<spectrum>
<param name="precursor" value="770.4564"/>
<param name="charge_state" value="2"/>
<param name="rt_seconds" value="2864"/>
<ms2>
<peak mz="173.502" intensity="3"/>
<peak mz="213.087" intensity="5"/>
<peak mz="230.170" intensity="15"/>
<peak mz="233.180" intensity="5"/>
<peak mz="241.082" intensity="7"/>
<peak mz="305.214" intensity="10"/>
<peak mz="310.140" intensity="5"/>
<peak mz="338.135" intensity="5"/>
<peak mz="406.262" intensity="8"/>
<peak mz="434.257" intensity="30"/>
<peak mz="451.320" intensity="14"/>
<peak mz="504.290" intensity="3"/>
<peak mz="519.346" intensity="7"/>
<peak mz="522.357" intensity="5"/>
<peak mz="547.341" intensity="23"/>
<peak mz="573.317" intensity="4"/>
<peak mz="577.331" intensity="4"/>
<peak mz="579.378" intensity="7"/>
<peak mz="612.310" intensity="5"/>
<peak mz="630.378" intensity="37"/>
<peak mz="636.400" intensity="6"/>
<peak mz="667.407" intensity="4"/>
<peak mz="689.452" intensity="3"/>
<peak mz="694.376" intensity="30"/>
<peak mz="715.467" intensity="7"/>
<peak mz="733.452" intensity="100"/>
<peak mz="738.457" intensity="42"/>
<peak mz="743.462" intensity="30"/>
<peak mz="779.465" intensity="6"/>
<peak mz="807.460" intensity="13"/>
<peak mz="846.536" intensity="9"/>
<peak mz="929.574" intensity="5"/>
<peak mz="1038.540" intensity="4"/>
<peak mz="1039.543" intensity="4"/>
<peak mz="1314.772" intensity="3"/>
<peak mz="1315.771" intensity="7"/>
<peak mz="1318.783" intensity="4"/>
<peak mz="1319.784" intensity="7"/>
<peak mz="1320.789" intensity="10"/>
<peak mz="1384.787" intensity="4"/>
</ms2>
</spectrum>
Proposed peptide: [TMTpro]-ELM[Oxidation]IPGGAK[TMTpro]
Confidence: 99%
Modifications: a TMTpro tag on the N-terminus, oxidation on M3 and a TMTpro tag on K9 | Molecular formula: C56[13C]14H120N12[15N]4O19S | Calculated monoisotopic mass: 1538.8987 Da | Precursor mass error: -0.3 ppm | Intensity explained: 76% | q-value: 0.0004 | Protein match: Dihydropyrimidinase-related protein 5 (Dpysl5, Q9JHU0) | Position in protein: 41-49 | Observed mass: 1538.898 Da
Annotated peaks: 305.21 (tag ion); 406.26 (a1); 434.26 (b1); 451.32 (y1); 519.35 (a2); 522.36 (y2); 547.34 (b2); 579.38 (y3); 630.38 (b3-CH4SO); 636.40 (y4); 694.38 (b3); 733.45 (y5); 738.46 (precursor-CH4SO(2+)); 743.46 (b4-CH4SO); 779.47 (a4); 807.46 (b4); 846.54 (y6); 929.57 (y7-CH4SO)

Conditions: The sample under study is from Rattus norvegicus. Experimental condition: material: whole brain. The digestion used trypsin. The instrument was Orbitrap Fusion, and the fragmentation method was HCD.